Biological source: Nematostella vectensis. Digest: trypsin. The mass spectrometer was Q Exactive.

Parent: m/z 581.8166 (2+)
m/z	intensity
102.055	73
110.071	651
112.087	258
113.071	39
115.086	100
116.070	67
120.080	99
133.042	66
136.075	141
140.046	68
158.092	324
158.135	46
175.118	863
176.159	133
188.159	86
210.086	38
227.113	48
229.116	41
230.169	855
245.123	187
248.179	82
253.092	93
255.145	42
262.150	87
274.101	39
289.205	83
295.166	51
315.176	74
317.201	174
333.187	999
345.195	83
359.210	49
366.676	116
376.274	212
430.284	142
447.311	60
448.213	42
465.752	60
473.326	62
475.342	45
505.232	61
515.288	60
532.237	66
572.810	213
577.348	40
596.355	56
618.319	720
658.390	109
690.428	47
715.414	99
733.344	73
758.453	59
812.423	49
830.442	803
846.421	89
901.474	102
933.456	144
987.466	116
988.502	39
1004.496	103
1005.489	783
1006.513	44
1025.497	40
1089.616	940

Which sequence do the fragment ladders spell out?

The 2+ precursor at m/z 581.8166 corresponds to a neutral mass of 1161.619 Da.

The y series goes from the C-terminus, and its starting value is water plus a proton (19.018):
y1 175.118: +156.100 = R
y2 262.150: +87.032 = S
y3 333.187: +71.037 = A
y4 448.213: +115.026 = D
y5 505.232: +57.019 = G
y6 618.319: +113.087 = L/I
y7 733.344: +115.025 = D
y8 846.421: +113.077 = L/I
From the last y ion to the intact peptide (MH+): 316.20 = S with the terminal +229.16

From a start of one proton (1.007), the b ions read from the N-terminal end:
b1 317.201: +316.194 = S with the terminal +229.16
b2 430.284: +113.083 = L/I
b4 658.390: +228.106 = tentatively D + L/I, or E + V, or M + P, order unknown
b5 715.414: +57.024 = G
b6 830.442: +115.028 = D
b7 901.474: +71.032 = A
b8 988.502: +87.028 = S
From the final b ion to the whole peptide (MH+ minus water): 156.11 = R

It matches [TMT6plex]-SLDIGDASR, which is 1161.619 Da by calculation. These steps cannot tell L from I.

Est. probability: 99%
Labelled peaks: 112.09 = imm. R-NH3; 158.09 = y(1)-NH3; 175.12 = y(1); 229.12 = internal LD; 230.17 = cleaved tag; 245.12 = y(2)-NH3; 262.15 = y(2); 274.10 = internal DAS; 289.21 = a(1); 315.18 = y(3)-H2O; 317.20 = b(1); 333.19 = y(3); 430.28 = b(2); 448.21 = y(4); 505.23 = y(5); 572.81 = prec-H2O 2+; 618.32 = y(6); 658.39 = b(4); 715.41 = b(5); 733.34 = y(7); 812.42 = b(6)-H2O; 830.44 = b(6); 846.42 = y(8); 901.47 = b(7); 988.50 = b(8)